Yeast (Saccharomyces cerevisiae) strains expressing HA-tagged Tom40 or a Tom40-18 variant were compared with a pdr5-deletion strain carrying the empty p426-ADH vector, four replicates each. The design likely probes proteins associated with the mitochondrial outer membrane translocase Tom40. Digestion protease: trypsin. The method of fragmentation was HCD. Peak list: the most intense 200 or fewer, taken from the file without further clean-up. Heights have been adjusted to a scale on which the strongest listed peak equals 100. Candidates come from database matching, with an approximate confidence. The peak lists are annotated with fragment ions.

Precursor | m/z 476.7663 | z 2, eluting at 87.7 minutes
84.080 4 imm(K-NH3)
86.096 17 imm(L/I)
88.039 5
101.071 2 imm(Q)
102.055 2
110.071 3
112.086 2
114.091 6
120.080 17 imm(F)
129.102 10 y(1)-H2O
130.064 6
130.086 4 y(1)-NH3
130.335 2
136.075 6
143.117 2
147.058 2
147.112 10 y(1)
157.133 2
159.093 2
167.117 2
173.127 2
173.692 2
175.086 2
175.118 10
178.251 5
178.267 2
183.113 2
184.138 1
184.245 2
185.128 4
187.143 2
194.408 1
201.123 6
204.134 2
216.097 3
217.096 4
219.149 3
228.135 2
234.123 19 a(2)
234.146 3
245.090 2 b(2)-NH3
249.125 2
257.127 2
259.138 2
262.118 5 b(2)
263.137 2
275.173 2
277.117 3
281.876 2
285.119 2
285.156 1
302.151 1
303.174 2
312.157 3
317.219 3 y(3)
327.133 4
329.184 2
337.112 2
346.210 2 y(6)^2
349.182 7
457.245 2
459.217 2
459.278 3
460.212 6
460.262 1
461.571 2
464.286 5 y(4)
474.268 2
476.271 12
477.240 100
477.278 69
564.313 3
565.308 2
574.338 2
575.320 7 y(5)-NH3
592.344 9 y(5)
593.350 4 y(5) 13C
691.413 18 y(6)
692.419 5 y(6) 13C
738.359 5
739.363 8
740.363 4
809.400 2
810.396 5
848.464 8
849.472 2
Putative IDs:
1. NFVQFGLK (very likely)
Modified residues: none | Molecular formula: C46H69N11O11 | Share of listed intensity explained: 27% | Backbone bonds with an ion: 5 of 7 | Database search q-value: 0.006